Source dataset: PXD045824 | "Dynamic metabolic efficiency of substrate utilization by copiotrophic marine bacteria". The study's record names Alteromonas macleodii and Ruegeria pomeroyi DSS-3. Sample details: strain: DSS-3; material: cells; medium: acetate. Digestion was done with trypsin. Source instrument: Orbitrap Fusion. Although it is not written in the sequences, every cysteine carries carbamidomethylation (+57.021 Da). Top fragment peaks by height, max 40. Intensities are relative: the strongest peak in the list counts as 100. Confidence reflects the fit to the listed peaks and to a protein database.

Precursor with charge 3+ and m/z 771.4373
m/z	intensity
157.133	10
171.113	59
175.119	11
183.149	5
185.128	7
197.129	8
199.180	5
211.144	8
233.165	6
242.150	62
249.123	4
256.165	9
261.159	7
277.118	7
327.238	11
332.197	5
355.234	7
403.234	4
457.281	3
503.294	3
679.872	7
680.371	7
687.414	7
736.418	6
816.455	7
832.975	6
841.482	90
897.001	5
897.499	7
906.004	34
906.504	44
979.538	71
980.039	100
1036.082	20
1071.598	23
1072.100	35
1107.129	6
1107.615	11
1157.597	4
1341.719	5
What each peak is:
157.133,int. AL-CO
171.113,b2
175.119,y1
183.149,int. PL-CO
185.128,int. AL
211.144,int. PL
233.165,int. LF-CO
242.150,b3
249.123,int. FE-CO
256.165,int. AAL
261.159,int. LF
277.118,int. FE
327.238,a4
332.197,int. ALF
355.234,b4
403.234,int. AALF
503.294,y5
679.872,y13 2+
680.371,y13 2+ iso1
687.414,y7
736.418,y14 2+
816.455,y8
832.975,y16-NH3 2+
841.482,b8
897.001,b17-NH3 2+
897.499,y17-NH3 2+
906.004,y17 2+
906.504,y17 2+ iso1
979.538,y18 2+
980.039,y18 2+ iso1
1036.082,y19 2+
1071.598,y20 2+
1072.100,y20 2+ iso1
1157.597,y11-NH3
1341.719,y13-NH3
Suggested sequence: VAALFEPLLALSRDEALSGLAR - 99%
Mods: none
Error: +0.0 ppm
Intensity explained: 95%
Bonds covered: 10 of 21
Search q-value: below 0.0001